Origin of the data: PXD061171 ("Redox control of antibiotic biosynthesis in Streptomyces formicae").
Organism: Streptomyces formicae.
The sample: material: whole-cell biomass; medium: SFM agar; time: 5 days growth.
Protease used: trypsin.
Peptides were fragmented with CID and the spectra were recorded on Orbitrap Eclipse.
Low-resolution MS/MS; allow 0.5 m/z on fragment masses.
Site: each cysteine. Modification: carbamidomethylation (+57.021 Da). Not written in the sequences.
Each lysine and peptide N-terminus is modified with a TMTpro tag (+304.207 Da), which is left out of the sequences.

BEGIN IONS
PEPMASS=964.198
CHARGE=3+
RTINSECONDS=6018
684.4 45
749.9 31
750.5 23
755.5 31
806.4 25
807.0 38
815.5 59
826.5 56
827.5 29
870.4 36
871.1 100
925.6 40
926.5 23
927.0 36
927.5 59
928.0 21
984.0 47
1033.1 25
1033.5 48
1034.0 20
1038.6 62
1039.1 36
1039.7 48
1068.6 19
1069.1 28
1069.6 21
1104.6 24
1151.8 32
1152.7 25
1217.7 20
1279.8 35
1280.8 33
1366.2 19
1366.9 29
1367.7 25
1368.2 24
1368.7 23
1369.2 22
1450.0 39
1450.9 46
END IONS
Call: ANPLDLCESHGLQILVAAGPELLR
Match probability: 0.99
Lower-ranked matches: none
Elemental formula: C121[13C]7H213N33[15N]2O38S
Matched intensity: 54%
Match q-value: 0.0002
From protein: Uncharacterized protein (KY5_6286, A0A291QIJ6)
Residues: 692-715
Taxon: Streptomyces formicae
Neutral mass: 2889.572 Da
Order not shown by the fragments: A1-D5, L6-E8, S9-H10, G19-R24
Annotated peaks:
mz,ion
684.4,y(6)
749.9,b(11)^2
755.5,y(7)
806.4,b(12)^2
815.5,b(5)
826.5,y(8)
827.5,y(8) 13C
870.4,b(13)^2
925.6,y(9)
926.5,y(9) 13C
927.0,b(14)^2
984.0,b(15)^2
1033.5,b(16)^2
1038.6,y(10) or y(19)^2
1069.1,b(17)^2
1151.8,y(11)
1217.7,b(8)
1279.8,y(12)
1280.8,y(12) 13C
1450.0,y(14)